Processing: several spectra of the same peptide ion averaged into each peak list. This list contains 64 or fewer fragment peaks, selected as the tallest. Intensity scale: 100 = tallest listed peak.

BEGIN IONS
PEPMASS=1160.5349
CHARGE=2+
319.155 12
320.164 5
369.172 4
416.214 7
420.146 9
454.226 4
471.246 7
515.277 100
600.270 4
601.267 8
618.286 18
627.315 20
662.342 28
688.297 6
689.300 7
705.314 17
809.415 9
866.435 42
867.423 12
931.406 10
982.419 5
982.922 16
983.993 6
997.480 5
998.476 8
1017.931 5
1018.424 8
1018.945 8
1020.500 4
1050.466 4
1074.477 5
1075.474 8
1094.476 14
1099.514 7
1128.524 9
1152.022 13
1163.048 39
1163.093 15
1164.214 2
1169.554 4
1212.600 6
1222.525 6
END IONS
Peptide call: ATIANM[Oxidation]SPEYGATMGFFPVDGK
Confidence in the match: very strong
Could also be: n/a
PTMs: oxidation on M6
Formula: C103H154N24O33S2
Calculated mass: 2319.0552 Da
Matched intensity: 68%
Bond coverage: 16 of 21
Fragment annotation:
- y3+, 319.155
- y3+ isotope, 320.164
- int. PVDG, 369.172
- int. ANM[Oxidation]S, 420.146
- b5-NH3+, 454.226
- b5+, 471.246
- y5+, 515.277
- b6-H2O+, 600.270
- b6-NH3+, 601.267
- b6+, 618.286
- y6+, 662.342
- b7-NH3+, 688.297
- b7+, 705.314
- y7+, 809.415
- y8+, 866.435
- b9+, 931.406
- y18++, 982.419
- y9+, 997.480
- y19++, 1017.931
- y19++ isotope, 1018.424
- y20++, 1074.477
- b10+, 1094.476
- precursor-CH4SO++, 1128.524
- precursor-NH3++, 1152.022
- y11+, 1169.554
- b12+, 1222.525

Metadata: The specimen is from Zea mays. Precursor fragmentation: CID.